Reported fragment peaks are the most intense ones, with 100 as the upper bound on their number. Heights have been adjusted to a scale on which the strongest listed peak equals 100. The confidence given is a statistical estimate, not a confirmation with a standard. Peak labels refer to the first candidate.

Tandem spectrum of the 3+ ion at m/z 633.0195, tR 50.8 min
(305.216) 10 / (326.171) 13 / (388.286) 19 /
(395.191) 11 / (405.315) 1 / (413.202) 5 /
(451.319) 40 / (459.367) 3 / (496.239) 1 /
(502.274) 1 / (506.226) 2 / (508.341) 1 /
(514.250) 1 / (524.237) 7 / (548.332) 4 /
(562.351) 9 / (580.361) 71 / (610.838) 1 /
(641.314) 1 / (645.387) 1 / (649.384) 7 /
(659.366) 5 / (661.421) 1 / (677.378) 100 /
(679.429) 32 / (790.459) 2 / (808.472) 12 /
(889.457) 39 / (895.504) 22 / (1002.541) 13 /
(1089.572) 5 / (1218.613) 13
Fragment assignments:
451.319	y1
580.361	y2
679.429	y3
808.472	y4
895.504	y5
610.838	y8^2
677.378	b3
889.457	b5
1002.541	b6
1089.572	b7
1218.613	b8
562.351	y2-H2O
661.421	y3-H2O
790.459	y4-H2O
659.366	b3-H2O
649.384	a3
326.171	int. PDL
413.202	int. PDLS
548.332	int. DK(+304.21)
641.314	int. PDLSEV
645.387	int. DK(+304.21)P
305.216	whole tag
Possible identities:
#1 (+42.01)-SDK(+304.21)PDLSEVEK(+304.21) 99%
PTMs: acetylation on the N-terminus, a TMTpro tag on K3 and a TMTpro tag on K11 | Calculated monoisotopic mass: 1896.0337 Da | Intensity explained: 89% | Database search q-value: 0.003 | From protein: Thymosin beta-15A (TMSB15A, P0CG34) | Taxon: Homo sapiens | Order not fixed by the main ion series: S1-K3, P4-D5

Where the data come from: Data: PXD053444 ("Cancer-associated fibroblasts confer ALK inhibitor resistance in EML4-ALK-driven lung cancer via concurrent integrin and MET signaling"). organism=Homo sapiens. Recorded for this sample: run type: fraction series; extract: whole proteome (no phospho-enrichment); tmt channels: vehicle (DMSO) or ALK inhibitor (AL1), monoculture or coculture with fibroblasts, 4 replicates each; fraction: 06. Proteolysis was carried out with trypsin. The instrument was Q Exactive.